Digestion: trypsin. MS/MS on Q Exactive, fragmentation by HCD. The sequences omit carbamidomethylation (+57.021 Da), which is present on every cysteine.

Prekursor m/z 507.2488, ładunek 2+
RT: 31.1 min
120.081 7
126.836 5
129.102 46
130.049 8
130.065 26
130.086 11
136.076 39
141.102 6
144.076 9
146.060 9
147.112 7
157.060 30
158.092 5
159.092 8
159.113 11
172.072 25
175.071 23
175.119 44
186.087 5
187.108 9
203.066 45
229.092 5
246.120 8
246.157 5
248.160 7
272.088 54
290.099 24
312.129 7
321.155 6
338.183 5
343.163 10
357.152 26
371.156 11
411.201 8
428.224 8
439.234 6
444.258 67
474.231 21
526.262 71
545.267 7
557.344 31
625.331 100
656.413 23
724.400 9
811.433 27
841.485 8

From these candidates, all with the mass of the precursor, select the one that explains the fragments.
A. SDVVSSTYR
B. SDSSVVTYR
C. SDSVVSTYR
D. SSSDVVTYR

C fits best.

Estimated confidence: 99%
Peak labels:
* 136.076 = immonium Y
* 158.092 = y1-NH3
* 159.113 = internal SV-CO
* 175.071 = a2
* 175.119 = y1
* 187.108 = internal SV
* 203.066 = b2
* 272.088 = b3-H2O
* 290.099 = b3
* 321.155 = y2-NH3
* 338.183 = y2
* 371.156 = b4-H2O
* 439.234 = y3
* 526.262 = y4
* 625.331 = y5
* 724.400 = y6
* 811.433 = y7